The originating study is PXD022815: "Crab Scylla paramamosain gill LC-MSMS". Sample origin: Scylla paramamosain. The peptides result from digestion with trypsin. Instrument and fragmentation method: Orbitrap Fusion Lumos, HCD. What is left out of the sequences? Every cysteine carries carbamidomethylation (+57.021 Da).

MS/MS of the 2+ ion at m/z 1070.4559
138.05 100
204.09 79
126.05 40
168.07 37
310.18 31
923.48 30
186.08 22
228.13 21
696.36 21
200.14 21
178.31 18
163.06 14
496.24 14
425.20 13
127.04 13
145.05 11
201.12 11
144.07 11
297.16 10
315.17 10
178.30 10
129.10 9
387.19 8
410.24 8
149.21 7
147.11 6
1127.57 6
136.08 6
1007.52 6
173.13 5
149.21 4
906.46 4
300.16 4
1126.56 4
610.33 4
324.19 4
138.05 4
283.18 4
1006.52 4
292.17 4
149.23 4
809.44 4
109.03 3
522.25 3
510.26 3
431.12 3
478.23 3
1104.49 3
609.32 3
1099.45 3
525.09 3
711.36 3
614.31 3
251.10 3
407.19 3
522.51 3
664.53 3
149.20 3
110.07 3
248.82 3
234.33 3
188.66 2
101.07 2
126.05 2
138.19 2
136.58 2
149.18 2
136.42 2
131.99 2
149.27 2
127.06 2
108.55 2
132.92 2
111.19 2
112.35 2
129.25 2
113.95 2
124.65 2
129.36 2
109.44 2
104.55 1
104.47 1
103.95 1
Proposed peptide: N[+1216.4229]ISLADYK (fairly confident)
Calculated mass: 2138.8989 Da
Precursor error: -0.8 ppm
Intensity explained: 67%
Bond coverage: 7 of 7
Protein: Glutathione peroxidase (O3P69_016310, A0AAW0TFT8)
Protein positions: 101-108
Taxon: Scylla paramamosain
Observed mass: 2138.897 Da
Order not fixed by the main ion series: none
Assignments: oxonium HexNAc fragment = 138.05, oxonium HexNAc = 204.09, oxonium HexNAc-2H2O = 168.07, y2 = 310.18, Y0 = 923.48, oxonium HexNAc-H2O = 186.08, b2 = 228.13, y6 = 696.36, a2 = 200.14, y4 = 496.24, y3 = 425.20, internal-IS = 201.12, oxonium HexNAc fragment = 144.07, b3-18 = 297.16, b3 = 315.17, y1-18 = 129.10, internal-SLAD = 387.19, b4-18 = 410.24, y1 = 147.11, immonium Y = 136.08, internal-IS-28 = 173.13, internal-LAD = 300.16, Y1 = 1126.56, y2-18 = 292.17, y7 = 809.44, y4-18 = 478.23, y5 = 609.32, b6 = 614.31, y3-18 = 407.19